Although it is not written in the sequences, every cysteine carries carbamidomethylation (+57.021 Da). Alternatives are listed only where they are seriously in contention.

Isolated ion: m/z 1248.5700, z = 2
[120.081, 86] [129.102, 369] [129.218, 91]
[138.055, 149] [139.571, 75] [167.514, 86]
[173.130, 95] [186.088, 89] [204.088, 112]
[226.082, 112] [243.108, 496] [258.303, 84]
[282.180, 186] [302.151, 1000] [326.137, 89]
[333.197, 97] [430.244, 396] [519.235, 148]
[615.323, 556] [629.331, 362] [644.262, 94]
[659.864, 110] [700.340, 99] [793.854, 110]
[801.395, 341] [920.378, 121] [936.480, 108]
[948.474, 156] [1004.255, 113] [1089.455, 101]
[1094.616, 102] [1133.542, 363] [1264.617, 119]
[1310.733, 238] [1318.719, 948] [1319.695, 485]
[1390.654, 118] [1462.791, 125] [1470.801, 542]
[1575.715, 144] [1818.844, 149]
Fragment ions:
120.081 → Imm-F
186.088 → int(QG)
226.082 → b2-NH3+
243.108 → b2+
302.151 → y2+
430.244 → y3+
519.235 → int(GQFW)
615.323 → y5+
801.395 → y6+
920.378 → b8+
948.474 → y7+
1089.455 → b9-NH3+
1133.542 → y9+
1390.654 → y11+
1818.844 → y14+
Suggested sequence: NQSQGYNQWQ[+0.9840]QGQFWGQKPW
Assignment confidence: 45%
Close rivals: NQSQGYNQWQQ[+0.9840]GQFWGQKPW [40%]; NQSQGYNQWQQGQFWGQKPW isolated at M+1 [10%]
Species: Homo sapiens

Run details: The origin of the sample is Homo sapiens. Conditions of this sample: material: formalin-fixed paraffin-embedded tumor tissue; clinical group: diffuse large B-cell lymphoma; mixed: patient tumor and super-SILAC cell line standard; extract: tryptic peptides, strong anion exchange fractionation. The method of fragmentation was HCD.